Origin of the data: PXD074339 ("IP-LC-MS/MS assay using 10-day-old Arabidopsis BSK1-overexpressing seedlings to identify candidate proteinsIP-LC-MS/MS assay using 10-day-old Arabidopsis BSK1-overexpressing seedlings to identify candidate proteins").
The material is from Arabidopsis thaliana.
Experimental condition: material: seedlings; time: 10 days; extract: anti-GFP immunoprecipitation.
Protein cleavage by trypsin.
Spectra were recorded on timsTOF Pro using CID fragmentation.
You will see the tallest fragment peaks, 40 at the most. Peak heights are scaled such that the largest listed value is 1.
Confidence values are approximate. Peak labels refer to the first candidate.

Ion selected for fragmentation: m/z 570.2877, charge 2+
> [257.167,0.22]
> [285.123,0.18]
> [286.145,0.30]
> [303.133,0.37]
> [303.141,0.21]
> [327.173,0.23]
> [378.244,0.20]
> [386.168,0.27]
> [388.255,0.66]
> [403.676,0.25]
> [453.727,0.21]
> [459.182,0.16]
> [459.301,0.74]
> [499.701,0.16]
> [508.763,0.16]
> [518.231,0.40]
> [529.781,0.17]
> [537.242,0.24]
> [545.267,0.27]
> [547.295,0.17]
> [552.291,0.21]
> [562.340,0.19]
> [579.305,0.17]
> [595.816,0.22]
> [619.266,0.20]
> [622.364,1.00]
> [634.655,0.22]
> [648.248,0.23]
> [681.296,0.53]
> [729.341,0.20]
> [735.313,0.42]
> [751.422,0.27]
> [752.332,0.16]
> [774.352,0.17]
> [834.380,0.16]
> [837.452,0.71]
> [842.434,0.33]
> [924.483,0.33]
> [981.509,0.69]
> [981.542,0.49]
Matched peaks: {"b3-H2O+": 285.123, "b3+": 303.133, "y3+": 388.255, "y4+": 459.301, "b5+": 518.231, "y5+": 622.364, "b6+": 681.296, "b7-NH3+": 735.313, "b7+": 752.332, "y7+": 837.452, "y8+": 924.483, "y9+": 981.509}
Best candidate: (cam)-TGSSQYAIQK
Assignment confidence: very likely, 90%
Mods: carbamidomethylation on the N-terminus
Formula: C48H78N14O18
Error: -0.9 ppm
Matched intensity: 50%
Backbone bonds with an ion: 6 of 9
Order not fixed by the main ion series: S4-Q5, I8-K10